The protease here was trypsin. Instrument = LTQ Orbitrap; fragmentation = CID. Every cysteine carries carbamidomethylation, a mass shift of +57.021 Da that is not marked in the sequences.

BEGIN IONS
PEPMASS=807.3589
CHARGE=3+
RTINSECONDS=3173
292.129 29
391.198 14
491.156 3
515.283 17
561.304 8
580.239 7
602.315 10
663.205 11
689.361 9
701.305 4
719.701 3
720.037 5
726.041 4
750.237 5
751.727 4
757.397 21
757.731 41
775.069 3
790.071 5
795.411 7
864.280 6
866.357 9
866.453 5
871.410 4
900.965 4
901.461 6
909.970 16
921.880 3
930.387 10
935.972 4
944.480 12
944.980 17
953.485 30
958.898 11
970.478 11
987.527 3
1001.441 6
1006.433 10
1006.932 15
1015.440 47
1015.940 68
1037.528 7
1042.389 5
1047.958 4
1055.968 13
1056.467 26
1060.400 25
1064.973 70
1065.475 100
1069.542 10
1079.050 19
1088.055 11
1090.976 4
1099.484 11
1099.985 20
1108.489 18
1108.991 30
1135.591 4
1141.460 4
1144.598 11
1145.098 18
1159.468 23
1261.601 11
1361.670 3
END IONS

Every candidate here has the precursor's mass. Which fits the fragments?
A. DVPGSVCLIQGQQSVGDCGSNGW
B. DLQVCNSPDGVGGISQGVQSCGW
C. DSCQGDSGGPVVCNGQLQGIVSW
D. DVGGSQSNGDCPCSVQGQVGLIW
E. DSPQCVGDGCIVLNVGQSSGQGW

Which one? C, DSCQGDSGGPVVCNGQLQGIVSW. Matching the b and y ions to the spectrum gives 1 for A, 0 for B, 12 for C, 0 for D and 0 for E.

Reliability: almost certain
Marked peaks: 292.13 y2, 391.20 y3, 491.16 b4, 561.30 y5, 663.21 b6, 689.36 y6, 750.24 b7, 864.28 b9, 987.53 y9, 1042.39 b11-H2O, 1060.40 b11, 1141.46 b12-H2O, 1159.47 b12, 1261.60 y11